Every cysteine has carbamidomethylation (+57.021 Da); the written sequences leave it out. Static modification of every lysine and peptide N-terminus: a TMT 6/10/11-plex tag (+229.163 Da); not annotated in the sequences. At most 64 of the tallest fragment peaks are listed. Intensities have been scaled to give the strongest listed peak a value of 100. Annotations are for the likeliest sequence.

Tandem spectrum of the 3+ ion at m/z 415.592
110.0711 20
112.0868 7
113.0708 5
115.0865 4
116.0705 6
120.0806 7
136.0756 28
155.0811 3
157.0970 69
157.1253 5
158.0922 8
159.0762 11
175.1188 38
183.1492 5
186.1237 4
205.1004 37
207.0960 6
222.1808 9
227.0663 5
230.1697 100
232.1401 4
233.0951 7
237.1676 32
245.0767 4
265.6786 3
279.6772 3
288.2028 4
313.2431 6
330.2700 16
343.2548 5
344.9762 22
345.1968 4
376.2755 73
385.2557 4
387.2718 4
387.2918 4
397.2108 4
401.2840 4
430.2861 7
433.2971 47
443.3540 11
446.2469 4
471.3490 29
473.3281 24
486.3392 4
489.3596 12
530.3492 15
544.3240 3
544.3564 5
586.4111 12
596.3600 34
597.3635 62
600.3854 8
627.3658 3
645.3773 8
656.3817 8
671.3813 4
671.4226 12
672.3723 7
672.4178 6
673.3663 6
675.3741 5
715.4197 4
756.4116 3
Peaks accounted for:
376.28 y1
433.30 y2
530.35 y3
265.68 y3^2+
645.38 y4
430.29 b2
600.39 b4
715.42 b5
627.37 y4-18
230.17 intact tag
Proposed peptides:
- SLLGDPGK, probability 95%
Intensity explained: 29%
Backbone bonds with an ion: 5 of 7
Organism: Mus musculus
Residues whose order the peaks leave open: S1-L2, L3-G4

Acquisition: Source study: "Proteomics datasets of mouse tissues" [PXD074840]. Organism of origin: Mus musculus. Experimental condition: strain: C57BL/6N; sex: male and female mixed in TMT set. Enzyme: trypsin. Which instrument and fragmentation? Orbitrap Exploris 240 and HCD.